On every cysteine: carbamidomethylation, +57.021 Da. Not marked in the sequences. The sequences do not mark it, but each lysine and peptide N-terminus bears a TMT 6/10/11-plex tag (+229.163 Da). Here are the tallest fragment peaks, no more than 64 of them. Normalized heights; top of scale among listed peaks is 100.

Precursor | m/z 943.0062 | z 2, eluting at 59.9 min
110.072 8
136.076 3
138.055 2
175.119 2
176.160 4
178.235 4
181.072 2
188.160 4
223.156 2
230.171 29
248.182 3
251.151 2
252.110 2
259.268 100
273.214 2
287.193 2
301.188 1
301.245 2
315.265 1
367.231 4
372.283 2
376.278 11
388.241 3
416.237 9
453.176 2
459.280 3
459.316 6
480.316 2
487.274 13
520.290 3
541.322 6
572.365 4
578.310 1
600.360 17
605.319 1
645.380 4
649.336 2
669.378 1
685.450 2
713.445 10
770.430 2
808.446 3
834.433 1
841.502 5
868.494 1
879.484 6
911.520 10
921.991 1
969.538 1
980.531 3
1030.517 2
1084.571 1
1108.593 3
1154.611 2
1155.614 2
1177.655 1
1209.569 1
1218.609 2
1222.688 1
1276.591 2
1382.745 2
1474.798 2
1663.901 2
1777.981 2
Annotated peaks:
376.28 y1 +K
287.19 b1 +G
416.24 b2 +E
487.27 b3 +A
600.36 b4 +L
713.45 b5 +I
841.50 b6 +Q
459.32 y2-CH4SO
645.38 y4-CH4SO
808.45 y5-CH4SO
879.48 y6-CH4SO
980.53 y7-CH4SO
1108.59 y8-CH4SO
388.24 a2
459.28 a3
572.37 a4
685.45 a5
136.08 Imm-Y
230.17 cleaved tag
Best candidate: GEALIQTAYGEM(+15.99)K
ID confidence: 90%
Formula: C77[13C]8H139N17[15N]2O26S; Theoretical neutral mass: 1884.0068 Da; Intensity explained: 39%; Backbone bonds with an ion: 7 of 12; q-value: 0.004; Source protein: Transcription attenuation protein MtrB (mtrB, P19466); Location: 59-71; Taxon: Bacillus subtilis; Observed mass: 1883.998 Da

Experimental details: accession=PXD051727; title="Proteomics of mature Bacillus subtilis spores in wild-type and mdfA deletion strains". The sample derives from Bacillus subtilis PY79. Experimental condition: strain: PY79; material: mature spores; extract: high pH reversed-phase peptide fraction; fraction: 3. Proteolysis: trypsin. Spectra from Orbitrap Fusion.